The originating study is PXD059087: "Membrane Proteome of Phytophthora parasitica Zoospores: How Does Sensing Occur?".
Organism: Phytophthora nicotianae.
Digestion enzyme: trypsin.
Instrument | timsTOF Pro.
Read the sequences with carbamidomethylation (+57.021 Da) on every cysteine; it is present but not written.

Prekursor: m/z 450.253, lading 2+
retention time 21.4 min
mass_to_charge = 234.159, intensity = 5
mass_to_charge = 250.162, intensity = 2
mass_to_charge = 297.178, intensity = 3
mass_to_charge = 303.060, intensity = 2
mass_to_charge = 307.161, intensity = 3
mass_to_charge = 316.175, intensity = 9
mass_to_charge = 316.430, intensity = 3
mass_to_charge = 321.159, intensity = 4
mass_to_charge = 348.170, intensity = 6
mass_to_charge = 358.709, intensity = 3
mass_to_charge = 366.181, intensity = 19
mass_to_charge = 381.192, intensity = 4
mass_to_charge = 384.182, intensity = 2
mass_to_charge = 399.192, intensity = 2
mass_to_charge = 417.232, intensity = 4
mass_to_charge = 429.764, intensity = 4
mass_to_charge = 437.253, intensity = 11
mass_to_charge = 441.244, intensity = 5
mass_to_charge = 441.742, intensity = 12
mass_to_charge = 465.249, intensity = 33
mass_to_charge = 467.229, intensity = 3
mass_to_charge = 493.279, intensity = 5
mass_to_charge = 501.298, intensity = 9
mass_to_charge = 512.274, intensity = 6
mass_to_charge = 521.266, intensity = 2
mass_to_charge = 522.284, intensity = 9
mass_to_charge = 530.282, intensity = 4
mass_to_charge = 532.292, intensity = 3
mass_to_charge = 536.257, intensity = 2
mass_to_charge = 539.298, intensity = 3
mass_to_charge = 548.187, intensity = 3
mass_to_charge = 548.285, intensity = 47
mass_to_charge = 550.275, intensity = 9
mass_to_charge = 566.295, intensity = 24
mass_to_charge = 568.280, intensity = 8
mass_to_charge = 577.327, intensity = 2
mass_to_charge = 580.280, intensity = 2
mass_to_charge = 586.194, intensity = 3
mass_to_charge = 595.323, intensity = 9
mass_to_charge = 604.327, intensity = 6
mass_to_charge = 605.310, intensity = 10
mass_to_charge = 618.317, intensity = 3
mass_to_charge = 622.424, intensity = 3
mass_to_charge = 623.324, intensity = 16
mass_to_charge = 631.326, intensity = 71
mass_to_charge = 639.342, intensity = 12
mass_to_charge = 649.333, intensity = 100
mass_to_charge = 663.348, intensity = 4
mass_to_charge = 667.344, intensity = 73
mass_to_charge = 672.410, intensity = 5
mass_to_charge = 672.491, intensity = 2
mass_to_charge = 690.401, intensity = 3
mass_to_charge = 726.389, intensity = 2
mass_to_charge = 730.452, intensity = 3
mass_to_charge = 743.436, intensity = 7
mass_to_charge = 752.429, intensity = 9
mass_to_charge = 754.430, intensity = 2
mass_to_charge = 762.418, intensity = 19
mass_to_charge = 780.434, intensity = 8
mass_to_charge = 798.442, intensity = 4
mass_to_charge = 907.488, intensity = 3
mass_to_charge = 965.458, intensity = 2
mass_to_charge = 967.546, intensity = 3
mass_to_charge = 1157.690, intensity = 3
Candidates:
- HLDVTTLT (prob. 90%)
PTMs: none
Matched intensity: 65%
Backbone bonds with an ion: 7 of 7
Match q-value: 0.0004
Order not shown by the fragments: none
Fragment ions:
649.333	y6
762.418	y7
366.181	b3
465.249	b4
566.295	b5
667.344	b6
780.434	b7
417.232	y4-H2O
631.326	y6-H2O
348.170	b3-H2O
548.285	b5-H2O
437.253	a4
752.429	a7
441.244	prec-H2O++